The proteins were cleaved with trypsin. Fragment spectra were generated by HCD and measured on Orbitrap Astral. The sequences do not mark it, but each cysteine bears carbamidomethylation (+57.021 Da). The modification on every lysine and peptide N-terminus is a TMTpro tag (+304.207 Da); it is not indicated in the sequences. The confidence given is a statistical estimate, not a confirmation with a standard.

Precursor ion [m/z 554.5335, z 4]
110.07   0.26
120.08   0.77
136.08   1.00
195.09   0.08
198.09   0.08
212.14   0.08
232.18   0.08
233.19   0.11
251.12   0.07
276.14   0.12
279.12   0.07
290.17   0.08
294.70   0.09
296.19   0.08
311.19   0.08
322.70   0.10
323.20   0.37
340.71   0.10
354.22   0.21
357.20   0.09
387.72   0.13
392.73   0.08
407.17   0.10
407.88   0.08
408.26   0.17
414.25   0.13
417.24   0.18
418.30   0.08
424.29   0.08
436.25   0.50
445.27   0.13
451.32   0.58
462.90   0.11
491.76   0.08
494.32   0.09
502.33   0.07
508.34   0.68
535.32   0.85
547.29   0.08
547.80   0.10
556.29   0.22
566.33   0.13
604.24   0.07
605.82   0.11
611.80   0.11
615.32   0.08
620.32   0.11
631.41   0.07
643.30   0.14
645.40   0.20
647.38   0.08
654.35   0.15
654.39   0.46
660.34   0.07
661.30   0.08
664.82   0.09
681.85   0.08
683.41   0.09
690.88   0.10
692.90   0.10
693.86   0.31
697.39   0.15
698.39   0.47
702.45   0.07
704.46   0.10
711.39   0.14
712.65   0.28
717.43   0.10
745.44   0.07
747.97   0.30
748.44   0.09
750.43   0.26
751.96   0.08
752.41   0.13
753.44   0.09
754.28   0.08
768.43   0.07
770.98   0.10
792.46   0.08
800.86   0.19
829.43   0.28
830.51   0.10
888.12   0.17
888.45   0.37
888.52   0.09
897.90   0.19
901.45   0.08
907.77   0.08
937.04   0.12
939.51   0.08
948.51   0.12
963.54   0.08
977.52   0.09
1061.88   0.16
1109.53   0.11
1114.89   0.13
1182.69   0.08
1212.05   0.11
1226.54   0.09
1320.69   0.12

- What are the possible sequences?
  - MVYMFQYDSTHGK, almost certain, 99%

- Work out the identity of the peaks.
  y1 +K at 451.32, y2 +G at 508.34, y3 +H at 645.40, y3++ at 323.20, y5++ +ST at 417.24, y6 +D at 948.51, y7++ +Y at 556.29, y8++ +Q at 620.32, y9++ +F at 693.86, y9+++ at 462.90, b1 +M at 436.25, b2 +V at 535.32, b3 +Y at 698.39, b4 +M at 829.43, y7-H2O++ at 547.29, y8-NH3++ at 611.80, a1 at 408.26, int. HG at 195.09, int. MF-CO at 251.12, int. FQ at 276.14, int. MF at 279.12, immonium H at 110.07, immonium F at 120.08, immonium Y at 136.08

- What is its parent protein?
  Glyceraldehyde-3-phosphate dehydrogenase (GAPDH, P04406), residues 43 to 55.

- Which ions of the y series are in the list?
  y1, y2, y3, y5, y6, y7, y8 and y9.

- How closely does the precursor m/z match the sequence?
  Expected m/z 554.5347; deviation -2.2 ppm.

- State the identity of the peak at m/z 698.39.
  Peak at m/z 698.39, assigned b3: the first 3 residues (MVY), charge 1+.